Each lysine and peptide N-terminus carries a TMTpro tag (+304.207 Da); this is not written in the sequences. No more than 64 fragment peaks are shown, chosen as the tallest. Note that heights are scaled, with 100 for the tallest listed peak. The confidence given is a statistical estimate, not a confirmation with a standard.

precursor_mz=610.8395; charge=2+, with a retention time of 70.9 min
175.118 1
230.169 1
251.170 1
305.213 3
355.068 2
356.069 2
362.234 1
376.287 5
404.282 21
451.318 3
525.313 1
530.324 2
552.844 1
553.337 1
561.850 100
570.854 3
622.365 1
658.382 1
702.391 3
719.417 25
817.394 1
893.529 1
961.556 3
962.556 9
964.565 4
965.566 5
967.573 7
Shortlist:
  VPPPALS(+79.97)R - 0.99
Modified residues: phosphorylation on S7
Calculated monoisotopic mass: 1219.6651 Da
Bonds covered: 2 of 7
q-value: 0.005
Marked peaks: y1 = 175.118, y7 = 817.394, b1 = 404.282, y5-H3PO4 = 525.313, y6-H3PO4 = 622.365, y7-H3PO4 = 719.417, a1 = 376.287, parent-H3PO4^2 = 561.850, whole tag = 305.213

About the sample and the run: Recorded for this sample: fraction: 1. Proteins were subjected to digestion with trypsin. The experiment used HCD for fragmentation.